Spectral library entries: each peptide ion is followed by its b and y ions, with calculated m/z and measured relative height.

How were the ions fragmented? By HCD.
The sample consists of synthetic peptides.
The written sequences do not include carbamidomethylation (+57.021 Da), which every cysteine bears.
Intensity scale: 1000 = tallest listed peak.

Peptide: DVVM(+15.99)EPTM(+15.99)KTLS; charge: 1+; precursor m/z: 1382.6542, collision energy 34
215.103  166 <b2>
314.171  298 <b3>
448.277  290 <y4>
461.206  372 <b4>
590.249  368 <b5>
595.312  196 <y5>
687.302  34 <b6>
696.360  33 <y6>
788.349  100 <b7>
793.412  1000 <y7>
922.455  70 <y8>
1063.480  32 <b9>
1069.490  82 <y9>
1164.527  99 <b10>
1168.559  52 <y10>
1277.612  75 <b11>

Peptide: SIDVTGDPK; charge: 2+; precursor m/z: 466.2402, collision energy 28
147.113  20 <y1>
201.123  290 <b2>
244.166  691 <y2>
316.150  249 <b3>
359.193  11 <y3>
415.219  34 <b4>
416.214  64 <y4>
422.724  4 <y8(2+)>
516.266  15 <b5>
517.262  222 <y5>
573.288  16 <b6>
616.330  157 <y6>
688.315  14 <b7>
731.357  1000 <y7>
844.441  4 <y8>

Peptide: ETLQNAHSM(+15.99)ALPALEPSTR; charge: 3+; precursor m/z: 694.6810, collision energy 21
175.119  3 <y1>
230.629  5 <y4(2+)>
231.098  139 <b2>
344.182  27 <b3>
435.738  736 <y8(2+)>
460.251  146 <y4>
472.240  16 <b4>
492.280  30 <y9(2+)>
514.727  53 <b9(2+)>
550.245  447 <b10(2+)>
586.283  4 <b5>
589.294  94 <y5>
606.788  382 <b11(2+)>
655.314  32 <b12(2+)>
657.320  11 <b6>
690.832  68 <b13(2+)>
702.378  84 <y6>
713.361  18 <y13(2+)>
747.375  20 <b14(2+)>
748.880  15 <y14(2+)>
773.415  49 <y7>
794.379  7 <b7>
805.901  43 <y15(2+)>
811.896  32 <b15(2+)>
869.931  72 <y16(2+)>
870.468  1000 <y8>
926.473  174 <y17(2+)>
1099.484  68 <b10>
1212.568  175 <b11>

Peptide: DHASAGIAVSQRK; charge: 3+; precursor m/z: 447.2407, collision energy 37
147.113  91 <y1>
253.093  712 <b2>
259.656  79 <y4(2+)>
303.214  40 <y2>
309.190  47 <y5(2+)>
324.130  249 <b3>
344.709  25 <y6(2+)>
411.162  96 <b4>
429.761  41 <y8(2+)>
431.272  168 <y3>
482.199  86 <b5>
518.305  1000 <y4>
539.221  761 <b6>
544.315  20 <y11(2+)>
617.373  482 <y5>
652.305  278 <b7>
688.410  499 <y6>
723.342  121 <b8>
801.494  19 <y7>
858.516  48 <y8>
929.553  14 <y9>

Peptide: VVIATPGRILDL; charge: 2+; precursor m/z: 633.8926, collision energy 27
132.102  21 <y1>
199.144  638 <b2>
247.129  70 <y2>
312.228  272 <b3>
360.213  8 <y3>
383.265  164 <b4>
392.240  103 <y7(2+)>
397.748  6 <b8(2+)>
442.764  123 <y8(2+)>
454.290  10 <b9(2+)>
473.297  5 <y4>
484.313  105 <b5>
534.824  48 <y10(2+)>
568.345  4 <b11(2+)>
584.358  5 <y11(2+)>
629.398  4 <y5>
638.387  9 <b7>
686.420  35 <y6>
783.472  1000 <y7>
794.488  13 <b8>
884.520  459 <y8>
907.572  27 <b9>
955.557  555 <y9>
1020.656  51 <b10>
1068.641  489 <y10>
1135.683  19 <b11>
1167.710  17 <y11>

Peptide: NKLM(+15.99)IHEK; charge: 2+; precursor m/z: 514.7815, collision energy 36
147.113  342 <y1>
243.145  403 <b2>
276.155  398 <y2>
356.229  313 <b3>
377.207  112 <b6(2+)>
393.713  21 <y6(2+)>
413.214  814 <y3>
441.729  40 <b7(2+)>
457.760  306 <y7(2+)>
503.265  90 <b4>
526.298  360 <y4>
616.349  98 <b5>
673.334  637 <y5>
753.408  79 <b6>
786.418  1000 <y6>
882.450  23 <b7>
914.513  21 <y7>

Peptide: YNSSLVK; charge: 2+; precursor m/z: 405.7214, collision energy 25
147.113  246 <y1>
246.181  261 <y2>
278.114  317 <b2>
324.190  5 <y6(2+)>
359.265  90 <y3>
365.146  29 <b3>
446.297  135 <y4>
533.329  1000 <y5>
565.262  7 <b5>
647.372  837 <y6>
664.330  5 <b6>

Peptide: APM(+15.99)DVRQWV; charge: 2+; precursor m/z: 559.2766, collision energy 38
118.086  107 <y1>
169.097  144 <b2>
304.166  57 <y2>
523.758  319 <y8(2+)>
588.325  263 <y4>
687.394  1000 <y5>
802.421  841 <y6>
949.456  344 <y7>